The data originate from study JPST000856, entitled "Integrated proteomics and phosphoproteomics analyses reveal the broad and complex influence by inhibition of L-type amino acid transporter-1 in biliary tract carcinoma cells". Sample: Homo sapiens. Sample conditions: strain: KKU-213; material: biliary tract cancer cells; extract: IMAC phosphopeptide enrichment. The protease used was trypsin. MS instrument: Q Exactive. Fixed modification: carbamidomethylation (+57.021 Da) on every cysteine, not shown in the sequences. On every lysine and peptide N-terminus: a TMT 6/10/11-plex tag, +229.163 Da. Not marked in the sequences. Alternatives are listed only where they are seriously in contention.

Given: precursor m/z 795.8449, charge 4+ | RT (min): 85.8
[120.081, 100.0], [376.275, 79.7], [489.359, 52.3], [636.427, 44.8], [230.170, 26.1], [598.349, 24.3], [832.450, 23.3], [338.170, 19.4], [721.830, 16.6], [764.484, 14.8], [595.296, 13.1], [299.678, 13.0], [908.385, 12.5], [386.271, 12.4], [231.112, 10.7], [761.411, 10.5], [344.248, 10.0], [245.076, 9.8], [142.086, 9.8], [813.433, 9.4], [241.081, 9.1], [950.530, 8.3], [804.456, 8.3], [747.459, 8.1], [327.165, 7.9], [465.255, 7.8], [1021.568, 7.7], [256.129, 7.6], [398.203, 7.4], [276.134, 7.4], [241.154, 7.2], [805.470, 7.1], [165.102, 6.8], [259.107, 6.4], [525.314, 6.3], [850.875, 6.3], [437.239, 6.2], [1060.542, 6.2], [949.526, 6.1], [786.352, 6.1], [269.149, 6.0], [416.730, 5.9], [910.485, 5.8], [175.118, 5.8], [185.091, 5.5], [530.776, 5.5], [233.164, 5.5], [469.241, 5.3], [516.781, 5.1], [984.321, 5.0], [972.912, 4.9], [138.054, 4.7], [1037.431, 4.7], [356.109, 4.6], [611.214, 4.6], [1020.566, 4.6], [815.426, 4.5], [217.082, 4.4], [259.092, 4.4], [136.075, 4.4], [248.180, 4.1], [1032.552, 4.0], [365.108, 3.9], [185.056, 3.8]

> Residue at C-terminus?
Lysine [K].

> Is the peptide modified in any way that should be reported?
Yes, namely phosphorylation on S9 and phosphorylation on S10.

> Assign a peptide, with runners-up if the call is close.
RPDYAPMES[Phospho]S[Phospho]DEEDEEFQFIK
Probability correct: 99%
Runners-up: nothing close

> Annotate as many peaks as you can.
immonium F: 120.081
immonium Y: 136.075
internal DE-CO: 217.082
intact tag: 230.170
internal EE-H2O: 241.081
internal DE: 245.076
internal EE: 259.092
internal FQ: 276.134
b3++: 299.678
y1: 376.275
b1: 386.271
b5++: 416.730
b6++: 465.255
y2: 489.359
b7++: 530.776
b8++: 595.296
b3: 598.349
y3: 636.427
y4-NH3: 747.459
b4: 761.411
y4: 764.484
a5: 804.456
b5-NH3: 815.426
b5: 832.450
a7: 1032.552
b7: 1060.542

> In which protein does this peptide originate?
Microfibrillar-associated protein 1 (MFAP1, P55081), residues 44 to 64.

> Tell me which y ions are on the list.
y1, y2, y3 and y4.

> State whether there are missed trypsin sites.
None present.